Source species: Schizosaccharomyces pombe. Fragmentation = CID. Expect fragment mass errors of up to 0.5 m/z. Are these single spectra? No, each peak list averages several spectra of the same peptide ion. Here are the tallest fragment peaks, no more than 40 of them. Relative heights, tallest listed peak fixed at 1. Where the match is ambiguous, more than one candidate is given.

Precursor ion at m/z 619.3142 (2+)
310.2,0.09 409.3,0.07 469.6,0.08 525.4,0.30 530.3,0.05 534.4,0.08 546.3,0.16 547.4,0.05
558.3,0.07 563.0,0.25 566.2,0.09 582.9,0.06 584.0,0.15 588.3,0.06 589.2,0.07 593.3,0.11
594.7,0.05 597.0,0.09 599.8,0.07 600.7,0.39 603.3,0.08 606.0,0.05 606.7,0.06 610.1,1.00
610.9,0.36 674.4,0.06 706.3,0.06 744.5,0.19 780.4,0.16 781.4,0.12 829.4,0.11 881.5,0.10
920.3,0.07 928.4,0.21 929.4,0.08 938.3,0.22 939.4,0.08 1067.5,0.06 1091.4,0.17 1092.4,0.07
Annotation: 610.1 is parent-H2O²⁺, 525.4 is y9-H2O²⁺, 563.0 is y10²⁺, 928.4 is b9, 1091.4 is b10, 780.4 is y6, 546.3 is y4, 829.4 is b8, 593.3 is a6, 881.5 is y7, 310.2 is y2, 534.4 is y9²⁺, 603.3 is b6-H2O, 469.6 is y8²⁺, 929.4 is b9 isotope, 1092.4 is b10 isotope, 409.3 is y3, 674.4 is b7-H2O, 1067.5 is y9, 547.4 is y4 isotope
Suggested sequence: LGEGTYAHVYK - near certain
Calculated monoisotopic mass: 1236.6139 Da
Explained intensity: 58%
Cleavages seen: 9 of 10
Stretches of unproven order: Y6-A7